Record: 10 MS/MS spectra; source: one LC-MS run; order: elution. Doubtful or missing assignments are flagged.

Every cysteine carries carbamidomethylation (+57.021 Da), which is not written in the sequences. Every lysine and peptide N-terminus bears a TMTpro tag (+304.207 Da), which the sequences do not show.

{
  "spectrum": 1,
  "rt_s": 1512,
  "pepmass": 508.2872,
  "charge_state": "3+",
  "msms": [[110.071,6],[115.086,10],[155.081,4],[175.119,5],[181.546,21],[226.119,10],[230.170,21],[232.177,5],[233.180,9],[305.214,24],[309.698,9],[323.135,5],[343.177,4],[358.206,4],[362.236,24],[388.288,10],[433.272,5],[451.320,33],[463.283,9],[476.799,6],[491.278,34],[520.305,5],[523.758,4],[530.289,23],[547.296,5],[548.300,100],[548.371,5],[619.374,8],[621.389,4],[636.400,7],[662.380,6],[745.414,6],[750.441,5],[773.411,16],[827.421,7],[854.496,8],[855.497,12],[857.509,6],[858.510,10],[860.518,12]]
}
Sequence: GEGPQNQGK (prob. 99%)
Elemental formula: C52[13C]14H109N15[15N]4O21; Monoisotopic mass: 1521.8397 Da; Mass error: +0.1 ppm; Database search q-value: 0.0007
Peak assignments: {"451.320": "y1", "636.400": "y3", "750.441": "y4", "362.236": "b1", "491.278": "b2", "548.300": "b3", "773.411": "b5", "619.374": "y3-17", "530.289": "b3-18", "463.283": "a2", "520.305": "a3", "745.414": "a5", "155.081": "internal GP", "226.119": "internal PQ", "305.214": "whole tag"}

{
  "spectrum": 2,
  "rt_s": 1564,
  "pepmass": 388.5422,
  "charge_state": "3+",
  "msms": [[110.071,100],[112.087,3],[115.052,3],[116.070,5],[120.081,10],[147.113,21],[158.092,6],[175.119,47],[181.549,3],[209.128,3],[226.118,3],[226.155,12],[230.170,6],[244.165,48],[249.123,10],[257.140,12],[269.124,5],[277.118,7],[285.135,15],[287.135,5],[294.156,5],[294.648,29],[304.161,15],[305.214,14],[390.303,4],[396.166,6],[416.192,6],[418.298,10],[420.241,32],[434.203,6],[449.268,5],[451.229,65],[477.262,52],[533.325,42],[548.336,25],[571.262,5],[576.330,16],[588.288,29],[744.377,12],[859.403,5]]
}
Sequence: DGVHFER (prob. 99%)
Elemental formula: C45[13C]7H79N13[15N]2O15; Monoisotopic mass: 1162.6056 Da; Mass error: -0.7 ppm; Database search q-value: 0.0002
Peak assignments: {"175.119": "y1", "304.161": "y2", "451.229": "y3", "226.118": "y3^2", "588.288": "y4", "294.648": "y4^2", "744.377": "y6", "420.241": "b1", "477.262": "b2", "576.330": "b3", "158.092": "y1-17", "287.135": "y2-17", "434.203": "y3-17", "571.262": "y4-17", "449.268": "a2", "548.336": "a3", "249.123": "internal FE-28", "257.140": "internal HF-28", "277.118": "internal FE", "285.135": "internal HF", "294.156": "internal GVH", "110.071": "imm H", "112.087": "imm R-17", "120.081": "imm F", "305.214": "whole tag"}

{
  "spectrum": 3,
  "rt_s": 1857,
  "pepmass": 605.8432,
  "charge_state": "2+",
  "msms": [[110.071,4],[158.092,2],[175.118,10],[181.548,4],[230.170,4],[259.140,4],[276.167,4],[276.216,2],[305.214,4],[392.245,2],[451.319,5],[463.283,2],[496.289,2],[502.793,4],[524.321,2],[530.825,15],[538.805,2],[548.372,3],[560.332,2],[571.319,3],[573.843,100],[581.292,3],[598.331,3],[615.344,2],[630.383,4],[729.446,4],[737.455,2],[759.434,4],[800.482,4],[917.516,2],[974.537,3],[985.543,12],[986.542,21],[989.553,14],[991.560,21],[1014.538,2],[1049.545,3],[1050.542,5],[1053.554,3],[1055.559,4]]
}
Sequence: M[Oxidation]ELVAATR (prob. 90%)
Elemental formula: C45[13C]7H92N12[15N]2O16S; Monoisotopic mass: 1209.6712 Da; Mass error: +0.5 ppm; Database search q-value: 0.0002
Peak assignments: {"175.118": "y1", "276.167": "y2", "759.434": "y7", "581.292": "b2", "158.092": "y1-17", "259.140": "y2-17", "729.446": "b4-64", "800.482": "b5-64", "573.843": "precursor-64^2", "305.214": "whole tag"}

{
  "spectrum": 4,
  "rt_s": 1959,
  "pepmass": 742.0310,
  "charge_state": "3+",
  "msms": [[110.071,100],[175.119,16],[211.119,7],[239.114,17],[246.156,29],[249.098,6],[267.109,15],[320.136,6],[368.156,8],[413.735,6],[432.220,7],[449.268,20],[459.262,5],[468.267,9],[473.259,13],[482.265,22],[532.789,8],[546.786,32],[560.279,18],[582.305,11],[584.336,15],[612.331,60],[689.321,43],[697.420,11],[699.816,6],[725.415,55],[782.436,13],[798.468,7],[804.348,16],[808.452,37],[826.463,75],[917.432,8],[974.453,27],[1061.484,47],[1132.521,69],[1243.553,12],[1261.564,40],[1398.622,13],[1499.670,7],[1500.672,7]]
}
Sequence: GSYLTHEASGLDEQGEAR (prob. 99%)
Elemental formula: C87[13C]7H147N25[15N]2O35; Monoisotopic mass: 2223.0728 Da; Mass error: -0.8 ppm; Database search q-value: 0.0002
Peak assignments: {"175.119": "y1", "246.156": "y2", "432.220": "y4", "560.279": "y5", "689.321": "y6", "804.348": "y7", "917.432": "y8", "974.453": "y9", "1061.484": "y10", "1132.521": "y11", "1261.564": "y12", "1398.622": "y13", "699.816": "y13^2", "1499.670": "y14", "449.268": "b2", "612.331": "b3", "725.415": "b4", "826.463": "b5", "482.265": "b6^2", "546.786": "b7^2", "582.305": "b8^2", "1243.553": "y12-18", "808.452": "b5-18", "473.259": "b6-18^2", "584.336": "a3", "697.420": "a4", "798.468": "a5", "211.119": "internal TH-28", "239.114": "internal TH", "249.098": "internal HE-18", "267.109": "internal HE", "368.156": "internal THE", "110.071": "imm H", "1500.672": "y14 isotope"}

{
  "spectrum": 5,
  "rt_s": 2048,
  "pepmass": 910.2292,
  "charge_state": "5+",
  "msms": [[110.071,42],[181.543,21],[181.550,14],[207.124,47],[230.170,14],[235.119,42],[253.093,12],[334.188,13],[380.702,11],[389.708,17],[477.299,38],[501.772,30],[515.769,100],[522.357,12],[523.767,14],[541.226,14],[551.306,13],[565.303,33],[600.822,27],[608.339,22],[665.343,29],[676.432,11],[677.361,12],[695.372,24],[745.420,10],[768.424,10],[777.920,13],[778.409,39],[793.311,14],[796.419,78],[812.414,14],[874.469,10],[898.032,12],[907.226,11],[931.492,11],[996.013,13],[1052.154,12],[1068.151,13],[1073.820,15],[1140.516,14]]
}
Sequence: TAMSTPHVAEPAENEHDEQDENGAEASAELRADAM[Oxidation]AK (prob. 90%)
Elemental formula: C174[13C]14H298N50[15N]4O72S2; Monoisotopic mass: 4546.1110 Da; Mass error: -0.3 ppm; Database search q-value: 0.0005
Peak assignments: {"522.357": "y2", "477.299": "b2", "608.339": "b3", "695.372": "b4", "796.419": "b5", "515.769": "b7^2", "565.303": "b8^2", "600.822": "b9^2", "665.343": "b10^2", "676.432": "y4-64", "677.361": "b4-18", "778.409": "b5-18", "768.424": "a5", "207.124": "internal PH-28", "235.119": "internal PH", "253.093": "internal HD", "334.188": "internal PHV", "541.226": "internal PAENE", "110.071": "imm H"}

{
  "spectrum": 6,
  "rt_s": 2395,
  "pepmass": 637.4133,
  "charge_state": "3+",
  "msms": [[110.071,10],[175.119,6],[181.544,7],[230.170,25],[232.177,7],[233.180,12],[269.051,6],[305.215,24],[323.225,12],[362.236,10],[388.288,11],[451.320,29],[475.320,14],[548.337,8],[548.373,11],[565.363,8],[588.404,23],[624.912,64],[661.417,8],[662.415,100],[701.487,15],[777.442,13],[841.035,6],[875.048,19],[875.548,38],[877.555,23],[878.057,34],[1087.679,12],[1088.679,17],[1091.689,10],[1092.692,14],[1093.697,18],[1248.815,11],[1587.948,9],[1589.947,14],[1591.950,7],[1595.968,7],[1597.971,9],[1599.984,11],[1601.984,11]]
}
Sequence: LAVLKYYK (prob. 90%)
Elemental formula: C74[13C]21H155N13[15N]6O20; Monoisotopic mass: 1909.2222 Da; Mass error: -2.2 ppm; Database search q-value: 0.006
Peak assignments: {"451.320": "y1", "777.442": "y3", "588.404": "b3", "701.487": "b4", "305.215": "whole tag"}

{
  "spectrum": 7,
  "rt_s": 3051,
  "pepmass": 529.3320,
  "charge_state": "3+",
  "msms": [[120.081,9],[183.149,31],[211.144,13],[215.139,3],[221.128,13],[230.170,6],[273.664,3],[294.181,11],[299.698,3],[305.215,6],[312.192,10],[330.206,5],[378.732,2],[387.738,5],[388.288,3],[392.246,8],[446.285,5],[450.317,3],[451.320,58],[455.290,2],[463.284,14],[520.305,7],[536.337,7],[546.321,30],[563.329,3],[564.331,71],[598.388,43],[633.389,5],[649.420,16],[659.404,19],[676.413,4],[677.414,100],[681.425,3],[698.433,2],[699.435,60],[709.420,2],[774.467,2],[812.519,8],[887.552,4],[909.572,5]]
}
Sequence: RHTLVHSK (prob. 30%)
Peak assignments: {"451.320": "y1", "774.467": "y4", "387.738": "y4^2", "887.552": "y5", "330.206": "y6^3", "563.329": "y7^2", "378.732": "y4-18^2"}

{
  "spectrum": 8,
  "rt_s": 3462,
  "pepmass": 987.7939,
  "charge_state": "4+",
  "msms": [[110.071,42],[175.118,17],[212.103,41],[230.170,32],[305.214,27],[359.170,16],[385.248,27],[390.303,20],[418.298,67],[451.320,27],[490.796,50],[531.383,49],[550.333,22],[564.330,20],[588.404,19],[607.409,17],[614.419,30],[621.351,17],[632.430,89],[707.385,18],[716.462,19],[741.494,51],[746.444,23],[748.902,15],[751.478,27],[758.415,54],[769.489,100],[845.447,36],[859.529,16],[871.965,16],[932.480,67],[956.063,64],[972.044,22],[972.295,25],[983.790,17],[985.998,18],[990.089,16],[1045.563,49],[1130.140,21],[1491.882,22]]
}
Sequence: none found

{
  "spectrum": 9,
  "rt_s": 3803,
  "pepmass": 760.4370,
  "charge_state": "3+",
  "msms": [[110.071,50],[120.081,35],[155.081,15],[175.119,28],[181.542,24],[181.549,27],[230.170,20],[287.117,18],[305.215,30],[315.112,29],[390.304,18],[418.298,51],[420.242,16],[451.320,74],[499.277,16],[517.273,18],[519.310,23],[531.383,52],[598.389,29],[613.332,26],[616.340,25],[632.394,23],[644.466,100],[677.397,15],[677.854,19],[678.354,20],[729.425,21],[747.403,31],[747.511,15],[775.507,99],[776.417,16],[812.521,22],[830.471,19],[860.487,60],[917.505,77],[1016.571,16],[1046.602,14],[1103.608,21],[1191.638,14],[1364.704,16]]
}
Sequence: DVPMLHLDEITLFK (prob. 99%)
Elemental formula: C93[13C]14H173N19[15N]4O28S; Monoisotopic mass: 2278.2892 Da; Mass error: -0.0 ppm; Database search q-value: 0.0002
Peak assignments: {"451.320": "y1", "598.389": "y2", "812.521": "y4", "420.242": "b1", "519.310": "b2", "747.403": "b4", "860.487": "b5", "499.277": "b6^2", "613.332": "b8^2", "677.854": "b9^2", "110.071": "imm H", "120.081": "imm F", "305.215": "whole tag", "678.354": "b9^2 isotope"}
Apparently also in the isolation window: IILMPGCSSVSTLVAEAAR/3 at m/z 760.42, with y1 175.119, y5 517.273, b2 531.383, y6 616.340, b3 644.466, y7 729.425, b4 775.507, y8 830.471, y9 917.505, y10 1016.571, y11 1103.608

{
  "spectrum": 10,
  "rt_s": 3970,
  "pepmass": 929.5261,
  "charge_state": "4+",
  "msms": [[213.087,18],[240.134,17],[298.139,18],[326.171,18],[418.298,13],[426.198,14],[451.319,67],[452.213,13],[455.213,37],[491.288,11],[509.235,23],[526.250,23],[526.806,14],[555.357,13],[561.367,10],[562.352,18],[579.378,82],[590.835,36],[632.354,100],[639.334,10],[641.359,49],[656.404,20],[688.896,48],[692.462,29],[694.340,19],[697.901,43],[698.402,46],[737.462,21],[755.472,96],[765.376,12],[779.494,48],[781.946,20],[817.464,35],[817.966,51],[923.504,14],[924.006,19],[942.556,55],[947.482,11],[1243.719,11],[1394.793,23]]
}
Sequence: LHTVPEAQTLPAAPDLEALSLSTLYSIQK (prob. 99%)
Elemental formula: C156[13C]14H278N36[15N]4O51; Monoisotopic mass: 3714.0741 Da; Mass error: +0.3 ppm; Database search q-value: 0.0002
Peak assignments: {"451.319": "y1", "579.378": "y2", "692.462": "y3", "779.494": "y4", "942.556": "y5", "1243.719": "y8", "418.298": "b1", "555.357": "b2", "656.404": "b3", "755.472": "b4", "491.288": "b6^2", "526.806": "b7^2", "590.835": "b8^2", "641.359": "b9^2", "1394.793": "b10", "697.901": "b10^2", "781.946": "b12^2", "817.464": "b13^2", "923.504": "b15^2", "561.367": "y2-18", "562.352": "y2-17", "737.462": "b4-18", "632.354": "b9-18^2", "688.896": "b10-18^2", "213.087": "internal PD", "240.134": "internal PAA", "298.139": "internal PEA", "326.171": "internal VPE", "426.198": "internal PEAQ", "452.213": "internal PAAPD", "455.213": "internal PDLE", "526.250": "internal PDLEA", "639.334": "internal PDLEAL", "698.402": "b10^2 isotope", "817.966": "b13^2 isotope", "924.006": "b15^2 isotope"}

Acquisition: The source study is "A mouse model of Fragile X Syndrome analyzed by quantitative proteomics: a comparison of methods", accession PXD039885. Taxon: Mus musculus. Cryopulverized cerebellum lysed by sonication, DTT/CAA, SP3 cleanup and on-bead Trypsin/LysC digestion; TMTpro labeling and high pH reverse phase fractionation; EASY-nLC 1200, 50 cm EASY-Spray column, Orbitrap Eclipse with MS2, SPS-MS3 or RTS-MS3 acquisition. Conditions of this sample: material: cerebellum; tmt mix: wild type and Fmr1 knockout. Proteins were digested with trypsin. The mass spectrometer used was Orbitrap Eclipse, with HCD as the fragmentation method.